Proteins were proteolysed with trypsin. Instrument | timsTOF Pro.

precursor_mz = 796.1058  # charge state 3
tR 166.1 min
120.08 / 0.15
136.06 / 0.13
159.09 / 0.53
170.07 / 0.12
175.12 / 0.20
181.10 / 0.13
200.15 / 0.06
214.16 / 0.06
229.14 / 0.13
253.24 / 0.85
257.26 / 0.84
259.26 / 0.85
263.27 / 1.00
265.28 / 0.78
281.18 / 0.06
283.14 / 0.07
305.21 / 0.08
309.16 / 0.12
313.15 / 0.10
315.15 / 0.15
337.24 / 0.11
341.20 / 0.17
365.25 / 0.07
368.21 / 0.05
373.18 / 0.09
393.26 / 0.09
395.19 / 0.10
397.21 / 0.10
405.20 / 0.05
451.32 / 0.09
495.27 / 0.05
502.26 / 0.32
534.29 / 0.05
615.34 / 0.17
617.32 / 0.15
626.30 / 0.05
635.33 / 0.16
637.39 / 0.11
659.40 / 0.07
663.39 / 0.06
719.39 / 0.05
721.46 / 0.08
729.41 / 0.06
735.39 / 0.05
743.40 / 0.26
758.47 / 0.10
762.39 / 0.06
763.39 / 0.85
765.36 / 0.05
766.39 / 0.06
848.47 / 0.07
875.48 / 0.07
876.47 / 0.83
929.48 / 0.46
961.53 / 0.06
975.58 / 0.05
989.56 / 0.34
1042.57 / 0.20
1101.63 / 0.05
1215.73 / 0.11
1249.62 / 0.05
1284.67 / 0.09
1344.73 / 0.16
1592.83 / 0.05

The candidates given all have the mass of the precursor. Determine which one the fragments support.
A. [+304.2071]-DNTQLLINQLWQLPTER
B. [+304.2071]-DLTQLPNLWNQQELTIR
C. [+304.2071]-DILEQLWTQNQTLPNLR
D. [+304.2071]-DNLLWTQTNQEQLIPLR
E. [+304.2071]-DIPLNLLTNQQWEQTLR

Choice A, [+304.2071]-DNTQLLINQLWQLPTER. Per candidate, the matched b and y ions number 14 for A, 1 for B, 1 for C, 2 for D and 1 for E.

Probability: 99%
Ion assignments: W immonium at 159.09 | y1 at 175.12 | whole tag at 305.21 | y3 at 405.20 | y4 at 502.26 | b2 at 534.29 | y5 at 615.34 | b3-H2O at 617.32 | b3 at 635.33 | a4 at 735.39 | y6 at 743.40 | b4 at 763.39 | a5 at 848.47 | b5 at 876.47 | y7 at 929.48 | b6 at 989.56 | y8 at 1042.57 | y10 at 1284.67 | b9 at 1344.73